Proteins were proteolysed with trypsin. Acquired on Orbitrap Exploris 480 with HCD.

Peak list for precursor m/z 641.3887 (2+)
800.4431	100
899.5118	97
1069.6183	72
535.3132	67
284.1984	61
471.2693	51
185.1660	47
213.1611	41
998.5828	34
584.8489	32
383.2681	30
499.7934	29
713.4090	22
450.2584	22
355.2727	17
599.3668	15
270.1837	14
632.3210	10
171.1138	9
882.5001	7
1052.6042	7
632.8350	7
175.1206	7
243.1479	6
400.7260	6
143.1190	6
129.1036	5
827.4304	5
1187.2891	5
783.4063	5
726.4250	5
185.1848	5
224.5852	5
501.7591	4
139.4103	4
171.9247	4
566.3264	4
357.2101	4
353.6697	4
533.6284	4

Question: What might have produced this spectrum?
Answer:
  IVAVVSNKPQAR | 99%

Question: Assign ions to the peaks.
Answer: 143.1190 -> internal-VA-CO, 171.1138 -> internal-VA, 175.1206 -> y1, 185.1660 -> a2, 213.1611 -> b2, 243.1479 -> internal-NK, 270.1837 -> internal-VAV, 284.1984 -> b3, 355.2727 -> a4, 357.2101 -> y6^2+, 383.2681 -> b4, 400.7260 -> y7^2+, 450.2584 -> y8^2+, 471.2693 -> y4, 499.7934 -> y9^2+, 535.3132 -> y10^2+, 584.8489 -> y11^2+, 599.3668 -> y5, 713.4090 -> y6, 800.4431 -> y7, 899.5118 -> y8, 998.5828 -> y9, 1052.6042 -> y10-NH3, 1069.6183 -> y10

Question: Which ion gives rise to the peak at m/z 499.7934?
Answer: The peak at m/z 499.7934 is assigned to y9^2+, which represents the last 9 residues (VVSNKPQAR), charge 2+.

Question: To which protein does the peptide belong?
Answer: Phosphoribosylglycinamide formyltransferase (purN, A0A4V0YQD4, Solidesulfovibrio carbinolicus), residues 32 to 43.

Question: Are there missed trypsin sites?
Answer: No missed sites.

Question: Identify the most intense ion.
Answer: The peak at m/z 800.4431 is y7: the last 7 residues (SNKPQAR), charge 1+.